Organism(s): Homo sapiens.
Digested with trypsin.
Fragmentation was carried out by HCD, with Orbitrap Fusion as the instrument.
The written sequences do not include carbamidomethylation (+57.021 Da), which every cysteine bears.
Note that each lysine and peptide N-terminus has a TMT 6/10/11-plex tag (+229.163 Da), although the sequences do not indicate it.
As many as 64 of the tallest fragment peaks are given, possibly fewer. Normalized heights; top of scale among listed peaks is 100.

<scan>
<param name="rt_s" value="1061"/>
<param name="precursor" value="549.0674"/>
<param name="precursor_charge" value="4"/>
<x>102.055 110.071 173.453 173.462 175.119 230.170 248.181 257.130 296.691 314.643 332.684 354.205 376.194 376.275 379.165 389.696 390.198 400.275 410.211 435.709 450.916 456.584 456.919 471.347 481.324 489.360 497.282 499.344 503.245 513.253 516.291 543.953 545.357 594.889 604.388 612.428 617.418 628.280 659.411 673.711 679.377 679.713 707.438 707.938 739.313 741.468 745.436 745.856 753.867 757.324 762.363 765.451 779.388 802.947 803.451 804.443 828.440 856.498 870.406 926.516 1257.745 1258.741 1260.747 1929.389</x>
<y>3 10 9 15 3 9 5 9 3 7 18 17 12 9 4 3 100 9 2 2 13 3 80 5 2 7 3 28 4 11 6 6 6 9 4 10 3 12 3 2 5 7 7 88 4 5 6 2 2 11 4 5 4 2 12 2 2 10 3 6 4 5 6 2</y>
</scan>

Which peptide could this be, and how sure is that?
RYDDPEVQKDIK
How sure: 99%

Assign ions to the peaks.
imm E = 102.055, whole tag = 230.170, b3++ = 332.684, y1 = 376.275, b4++ = 390.198, y2-H2O = 471.347, y4++ = 481.324, y2 = 489.360, b6++ = 503.245, y5++ = 545.357, y6++ = 594.889, y3 = 604.388, y7++ = 659.411, y8++ = 707.938, b4-NH3 = 762.363, y9++ = 765.451, b4 = 779.388, PEVQKD internal = 926.516

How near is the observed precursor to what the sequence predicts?
Expected m/z 549.0675; deviation -0.2 ppm.

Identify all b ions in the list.
b3, b4 and b6.

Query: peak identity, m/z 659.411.
The peak at m/z 659.411 comes from y7++, that is, the last 7 residues (EVQKDIK), charge 2+.